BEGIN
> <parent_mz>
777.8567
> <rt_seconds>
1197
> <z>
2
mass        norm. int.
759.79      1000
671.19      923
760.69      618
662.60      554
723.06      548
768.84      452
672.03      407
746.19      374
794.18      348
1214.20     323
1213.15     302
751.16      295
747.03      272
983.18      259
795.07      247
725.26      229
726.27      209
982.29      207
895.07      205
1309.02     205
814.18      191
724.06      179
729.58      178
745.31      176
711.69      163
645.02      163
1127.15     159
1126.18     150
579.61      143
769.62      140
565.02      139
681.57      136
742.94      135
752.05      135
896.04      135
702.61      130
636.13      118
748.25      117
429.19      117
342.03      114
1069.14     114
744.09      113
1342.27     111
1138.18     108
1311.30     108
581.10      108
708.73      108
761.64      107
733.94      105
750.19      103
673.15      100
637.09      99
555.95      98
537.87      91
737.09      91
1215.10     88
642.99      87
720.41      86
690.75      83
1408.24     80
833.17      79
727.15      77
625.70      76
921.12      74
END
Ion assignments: y5 = 565.02; y6 = 636.13; y7 = 723.06; y8 = 794.18; y9 = 895.07; y10 = 982.29; y11 = 1069.14; y12 = 1126.18; y13 = 1213.15; y14^2 = 671.19; b3 = 342.03; b4 = 429.19; b15 = 1408.24; b6-17 = 555.95; b7-17 = 642.99; b9-18 = 814.18; precursor-18^2 = 768.84; y7 isotope = 724.06; y9 isotope = 896.04
Putative IDs:
#1 NVQSGSSTASAM[Oxidation]GDVK (0.99)
Error: -0.2 ppm; Cleavages seen: 11 of 15; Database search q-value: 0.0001

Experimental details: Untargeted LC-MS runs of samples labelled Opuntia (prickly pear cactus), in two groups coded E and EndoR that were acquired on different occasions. The peptides come from proteins digested with trypsin. These are CID spectra. Fragment m/z values are accurate only to about 0.5.